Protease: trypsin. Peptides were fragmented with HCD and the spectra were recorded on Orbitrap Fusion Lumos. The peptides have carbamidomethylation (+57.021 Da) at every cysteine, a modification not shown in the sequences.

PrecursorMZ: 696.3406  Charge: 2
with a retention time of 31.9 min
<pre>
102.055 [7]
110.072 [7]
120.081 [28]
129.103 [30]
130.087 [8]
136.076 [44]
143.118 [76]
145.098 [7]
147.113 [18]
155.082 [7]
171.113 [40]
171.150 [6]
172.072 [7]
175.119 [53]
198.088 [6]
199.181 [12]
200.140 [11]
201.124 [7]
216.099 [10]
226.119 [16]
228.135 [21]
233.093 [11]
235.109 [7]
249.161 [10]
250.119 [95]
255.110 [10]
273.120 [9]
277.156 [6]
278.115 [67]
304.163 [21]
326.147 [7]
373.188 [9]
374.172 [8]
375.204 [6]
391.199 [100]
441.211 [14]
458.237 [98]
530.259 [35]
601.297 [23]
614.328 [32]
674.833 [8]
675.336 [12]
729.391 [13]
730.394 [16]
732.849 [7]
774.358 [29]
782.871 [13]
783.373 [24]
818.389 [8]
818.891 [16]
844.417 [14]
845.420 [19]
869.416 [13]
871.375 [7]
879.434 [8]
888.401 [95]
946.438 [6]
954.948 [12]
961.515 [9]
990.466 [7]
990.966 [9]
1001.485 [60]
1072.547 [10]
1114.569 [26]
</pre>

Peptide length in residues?
A total of 12 residues.

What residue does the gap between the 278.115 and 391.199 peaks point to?
They sit 113.084 apart, and that matches leucine or isoleucine (L/I) (residue mass 113.084).

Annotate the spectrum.
y1 (175.119), y4 (458.237), y6 (614.328), y7 (774.358), y8 (888.401), y9 (1001.485), y10 (1114.569), b2 (278.115), b3 (391.199), y2-NH3 (273.120), y4-NH3 (441.211), y8-NH3 (871.375), b3-H2O (373.188), b3-NH3 (374.172), b5-NH3 (601.297), a2 (250.119), int. IN-CO (200.140), int. IN (228.135), int. YL-CO (249.161), int. YL (277.156), Imm-Y (136.076)

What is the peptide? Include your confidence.
1) NYLINCGVPADR [0.99]

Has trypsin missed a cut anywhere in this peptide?
No missed sites.

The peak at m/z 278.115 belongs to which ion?
The annotation at m/z 278.115 is b2, which stands for the first 2 residues (NY), charge 1+.

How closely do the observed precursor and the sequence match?
Error +0.2 ppm vs. calculated m/z 696.3404.